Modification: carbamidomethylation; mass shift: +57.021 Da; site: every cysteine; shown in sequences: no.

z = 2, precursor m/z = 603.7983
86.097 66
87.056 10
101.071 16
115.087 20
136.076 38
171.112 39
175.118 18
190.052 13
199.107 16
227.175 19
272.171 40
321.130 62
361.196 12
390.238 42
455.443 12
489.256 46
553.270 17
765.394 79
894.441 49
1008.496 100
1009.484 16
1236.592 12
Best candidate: TPNEYIQWR
Confidence: 99%
Chemical formula: C55H79N15O16
Calculated mass: 1205.5829 Da
Precursor error: -0.7 ppm
Bonds covered: 7 of 8
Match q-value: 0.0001
From protein: Elongation factor 3 (CHLRE_04g222700v5, A8ISZ1)
Matched peaks: 86.097 (imm. L/I) | 87.056 (imm. N) | 101.071 (imm. Q) | 136.076 (imm. Y) | 171.112 (a2) | 175.118 (y1) | 199.107 (b2) | 361.196 (y2) | 489.256 (y3) | 553.270 (y8++) | 765.394 (y5) | 894.441 (y6) | 1008.496 (y7)

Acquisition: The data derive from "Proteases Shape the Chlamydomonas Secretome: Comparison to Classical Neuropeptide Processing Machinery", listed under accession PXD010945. The material is from Chlamydomonas reinhardtii. Soluble mating secretome separated by SDS-PAGE, gel slices in-gel digested with trypsin; nanoUPLC C18 reversed-phase, 3-35% acetonitrile gradient, Orbitrap Fusion DDA; Mascot search. Sample conditions: material: soluble secretome of mating gametes; extract: SDS-PAGE gel slice, tryptic digest. Proteins were cut into peptides with trypsin. For these measurements the instrument was Orbitrap Fusion.